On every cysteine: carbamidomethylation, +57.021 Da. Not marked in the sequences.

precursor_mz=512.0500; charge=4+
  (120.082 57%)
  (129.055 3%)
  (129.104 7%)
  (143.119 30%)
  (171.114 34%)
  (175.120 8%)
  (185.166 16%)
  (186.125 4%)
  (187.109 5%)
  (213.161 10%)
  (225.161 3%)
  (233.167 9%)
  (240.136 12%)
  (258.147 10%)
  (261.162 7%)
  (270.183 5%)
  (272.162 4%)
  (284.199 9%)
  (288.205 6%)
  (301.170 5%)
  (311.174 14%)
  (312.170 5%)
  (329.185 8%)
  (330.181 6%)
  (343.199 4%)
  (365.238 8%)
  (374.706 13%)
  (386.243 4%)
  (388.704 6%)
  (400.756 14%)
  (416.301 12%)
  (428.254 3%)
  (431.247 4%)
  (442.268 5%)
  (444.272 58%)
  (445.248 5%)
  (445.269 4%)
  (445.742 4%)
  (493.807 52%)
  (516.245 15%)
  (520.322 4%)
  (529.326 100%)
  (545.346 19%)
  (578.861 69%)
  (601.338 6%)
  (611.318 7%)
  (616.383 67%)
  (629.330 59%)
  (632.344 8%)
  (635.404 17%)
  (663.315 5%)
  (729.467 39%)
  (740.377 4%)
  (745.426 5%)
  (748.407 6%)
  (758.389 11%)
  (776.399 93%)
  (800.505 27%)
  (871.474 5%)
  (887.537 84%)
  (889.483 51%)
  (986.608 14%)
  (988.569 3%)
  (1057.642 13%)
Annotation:
175.12: y1
288.21: y2
416.30: y3
545.35: y4
616.38: y5
729.47: y6
365.24: y6++
800.51: y7
400.76: y7++
887.54: y8
444.27: y8++
986.61: y9
493.81: y9++
1057.64: y10
529.33: y10++
578.86: y11++
386.24: y11+++
635.40: y12++
330.18: b4
516.25: b6
629.33: b7
776.40: b8
388.70: b8++
889.48: b9
445.25: b9++
520.32: y10-H2O++
312.17: b4-H2O
611.32: b7-H2O
758.39: b8-H2O
871.47: b9-H2O
601.34: a7
748.41: a8
143.12: internal VA-CO
171.11: internal VA
185.17: internal LV-CO
186.13: internal GK
187.11: internal VS
213.16: internal LV
233.17: internal LF-CO
240.14: internal EK-H2O
258.15: internal EK
261.16: internal LF
270.18: internal VAV
272.16: internal SAI
284.20: internal LVA
311.17: internal AEK-H2O
329.19: internal AEK
343.20: internal SAIA
428.25: internal KGEL
442.27: internal IAEK
120.08: F immonium
Best candidate: GSGKGELFLVAVSAIAEKLR
How sure: 99%
Modified residues: none | Formula: C92H157N25O27 | Calculated monoisotopic mass: 2044.1681 Da | Share of listed intensity explained: 94% | Backbone bonds with an ion: 15 of 19 | Order not fixed by the main ion series: G1-K4, G5-E6

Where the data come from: The sample is from Homo sapiens. Cleavage enzyme: trypsin. Ion dissociation was performed by HCD.